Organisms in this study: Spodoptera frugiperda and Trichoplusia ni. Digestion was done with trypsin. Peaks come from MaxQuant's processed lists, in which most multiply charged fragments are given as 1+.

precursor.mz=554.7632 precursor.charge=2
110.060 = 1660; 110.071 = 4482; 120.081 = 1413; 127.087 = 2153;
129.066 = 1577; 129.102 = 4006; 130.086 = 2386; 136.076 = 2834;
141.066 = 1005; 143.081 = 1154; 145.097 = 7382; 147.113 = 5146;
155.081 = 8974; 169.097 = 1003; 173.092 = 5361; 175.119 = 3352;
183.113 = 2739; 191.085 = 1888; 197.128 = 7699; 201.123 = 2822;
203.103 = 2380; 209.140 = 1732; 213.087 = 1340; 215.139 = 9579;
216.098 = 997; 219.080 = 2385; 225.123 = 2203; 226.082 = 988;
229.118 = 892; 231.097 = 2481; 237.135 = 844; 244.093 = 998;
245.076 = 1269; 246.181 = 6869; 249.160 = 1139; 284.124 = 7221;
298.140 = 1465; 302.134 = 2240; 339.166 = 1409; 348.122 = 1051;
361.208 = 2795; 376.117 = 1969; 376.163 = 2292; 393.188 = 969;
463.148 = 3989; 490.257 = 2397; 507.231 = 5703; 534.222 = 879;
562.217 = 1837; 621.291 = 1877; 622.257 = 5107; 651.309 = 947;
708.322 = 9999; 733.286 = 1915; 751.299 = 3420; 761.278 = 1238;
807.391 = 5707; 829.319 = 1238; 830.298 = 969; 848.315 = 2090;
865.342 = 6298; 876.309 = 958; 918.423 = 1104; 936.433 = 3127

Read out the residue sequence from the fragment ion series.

A precursor at m/z 554.7632 with charge 2+ means a neutral mass of 1107.512 Da.

From a start of water plus a proton (19.018), the y ions read from the C-terminal end:
y1 147.113: +128.095 = K
y2 246.181: +99.068 = V
y3 361.208: +115.027 = D
y5 621.291: +260.083 = possibly E + M (order not shown)
y6 708.322: +87.031 = S
y7 807.391: +99.069 = V
y8 936.433: +129.042 = E
From the final y ion to the full peptide (MH+): 172.09 = possibly A + T (order not shown)

The b ions, taken from the N-terminus, build up from a proton (1.007):
b2 173.092: +172.085 = possibly A + T (order not shown)
b3 302.134: +129.042 = E

Together the steps give [172.085]EVS[260.083]DVK, with each open stretch written as its mass.

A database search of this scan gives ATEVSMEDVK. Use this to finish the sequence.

Gap 172.085 -> AT (172.085)
Gap 260.083 -> ME (260.083)
Peptide mass: 1107.512 Da (calculated).

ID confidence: confident, 99%
Fragment assignments: 129.102 y1-H2O, 130.086 y1-NH3, 145.097 a2, 147.113 y1, 155.081 b2-H2O, 173.092 b2, 246.181 y2, 284.124 b3-H2O, 302.134 b3, 348.122 int(SME), 361.208 y3, 376.117 int(MED), 463.148 int(SMED), 621.291 y5, 708.322 y6, 807.391 y7, 918.423 y8-H2O, 936.433 y8